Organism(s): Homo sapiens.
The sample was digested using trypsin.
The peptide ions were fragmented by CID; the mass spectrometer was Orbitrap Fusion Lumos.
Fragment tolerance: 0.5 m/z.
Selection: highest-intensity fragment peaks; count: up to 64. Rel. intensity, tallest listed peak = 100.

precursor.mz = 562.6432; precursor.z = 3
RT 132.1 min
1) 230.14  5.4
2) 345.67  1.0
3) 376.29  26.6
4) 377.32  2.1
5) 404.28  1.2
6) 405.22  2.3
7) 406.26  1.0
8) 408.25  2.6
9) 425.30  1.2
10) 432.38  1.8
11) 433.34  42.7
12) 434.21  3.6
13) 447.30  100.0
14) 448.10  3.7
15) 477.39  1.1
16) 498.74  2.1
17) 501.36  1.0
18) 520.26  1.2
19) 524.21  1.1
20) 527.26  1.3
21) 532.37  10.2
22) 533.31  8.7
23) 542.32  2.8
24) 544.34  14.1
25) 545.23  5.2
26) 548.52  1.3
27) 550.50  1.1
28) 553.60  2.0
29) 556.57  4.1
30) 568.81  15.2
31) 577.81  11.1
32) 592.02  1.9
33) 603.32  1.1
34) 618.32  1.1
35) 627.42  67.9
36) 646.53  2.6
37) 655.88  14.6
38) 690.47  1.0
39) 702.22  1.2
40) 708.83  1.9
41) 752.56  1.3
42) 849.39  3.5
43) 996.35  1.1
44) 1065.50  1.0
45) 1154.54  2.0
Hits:
1) (+229.16)-DLEDFFSAVGK(+229.16), probability 99%
Modified residues: a TMT 6/10/11-plex tag on the N-terminus and a TMT 6/10/11-plex tag on K11
Theoretical neutral mass: 1684.9078 Da
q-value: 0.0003
Labelled peaks:
1) 230.14  5.4 (?)
2) 345.67  1.0 (?)
3) 376.29  26.6 (y1+)
4) 377.32  2.1 (y1+ M+1)
5) 404.28  1.2 (?)
6) 405.22  2.3 (?)
7) 406.26  1.0 (?)
8) 408.25  2.6 (?)
9) 425.30  1.2 (?)
10) 432.38  1.8 (?)
11) 433.34  42.7 (y2+)
12) 434.21  3.6 (y2+ M+1)
13) 447.30  100.0 (?)
14) 448.10  3.7 (?)
15) 477.39  1.1 (?)
16) 498.74  2.1 (b6++)
17) 501.36  1.0 (?)
18) 520.26  1.2 (?)
19) 524.21  1.1 (?)
20) 527.26  1.3 (?)
21) 532.37  10.2 (y3+)
22) 533.31  8.7 (?)
23) 542.32  2.8 (b7++)
24) 544.34  14.1 (?)
25) 545.23  5.2 (?)
26) 548.52  1.3 (?)
27) 550.50  1.1 (?)
28) 553.60  2.0 (?)
29) 556.57  4.1 (?)
30) 568.81  15.2 (b8-H2O++)
31) 577.81  11.1 (b8++)
32) 592.02  1.9 (?)
33) 603.32  1.1 (?)
34) 618.32  1.1 (?)
35) 627.42  67.9 (b9++)
36) 646.53  2.6 (?)
37) 655.88  14.6 (b10++)
38) 690.47  1.0 (y5+)
39) 702.22  1.2 (?)
40) 708.83  1.9 (?)
41) 752.56  1.3 (?)
42) 849.39  3.5 (b5+)
43) 996.35  1.1 (?)
44) 1065.50  1.0 (?)
45) 1154.54  2.0 (b8+)